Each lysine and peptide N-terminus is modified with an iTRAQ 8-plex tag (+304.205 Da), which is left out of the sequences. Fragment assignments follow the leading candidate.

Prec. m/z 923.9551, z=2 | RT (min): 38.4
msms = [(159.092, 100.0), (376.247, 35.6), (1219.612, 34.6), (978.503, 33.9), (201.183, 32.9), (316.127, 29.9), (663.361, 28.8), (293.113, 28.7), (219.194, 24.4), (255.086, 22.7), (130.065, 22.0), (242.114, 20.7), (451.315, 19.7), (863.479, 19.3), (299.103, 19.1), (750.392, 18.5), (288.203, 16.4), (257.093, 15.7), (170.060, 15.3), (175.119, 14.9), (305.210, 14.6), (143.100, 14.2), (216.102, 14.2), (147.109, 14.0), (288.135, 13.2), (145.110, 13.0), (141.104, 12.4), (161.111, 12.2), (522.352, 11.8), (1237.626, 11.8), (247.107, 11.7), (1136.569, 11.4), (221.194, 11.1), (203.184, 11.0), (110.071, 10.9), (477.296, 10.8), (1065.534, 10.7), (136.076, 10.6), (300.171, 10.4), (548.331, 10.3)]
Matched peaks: {"b1 +A": 376.247, "b2 +T": 477.296, "b3 +A": 548.331, "b4 +D": 663.361, "b5 +S": 750.392, "b6 +L": 863.479, "b7 +D": 978.503, "b8 +S": 1065.534, "b9 +A": 1136.569, "b10 +T": 1237.626, "y2-H2O": 293.113, "b10-H2O": 1219.612, "int WE-CO": 288.135, "int LW": 300.171, "int WE": 316.127, "Y immonium": 136.076, "W immonium": 159.092, "whole tag": 305.210}
Interpretation: ATADSLDSATLWEY
Assignment confidence: 99%
Not ruled out: none found
Elemental formula: C75[13C]7H123N18[15N]O29; Monoisotopic mass: 1845.8939 Da; Error: +0.9 ppm; Share of listed intensity explained: 55%; Cleavages seen: 10 of 13; From protein: Fascin (A0A3Q1GQQ5); Residues: 482-495; Species: Acanthochromis polyacanthus; Neutral mass: 1845.896 Da

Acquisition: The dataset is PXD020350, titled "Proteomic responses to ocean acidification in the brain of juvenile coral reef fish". This one is from Acanthochromis polyacanthus. The sample: material: whole brain; time: juvenile, 5 weeks old; extract: protein, tryptic peptides, SCX fractionated; mixed channels: control and elevated CO2 (short-term, long-term, inter-generational) for sensitive and tolerant parental phenotypes. The peptides result from digestion with trypsin. The instrument in this experiment was Q Exactive HF.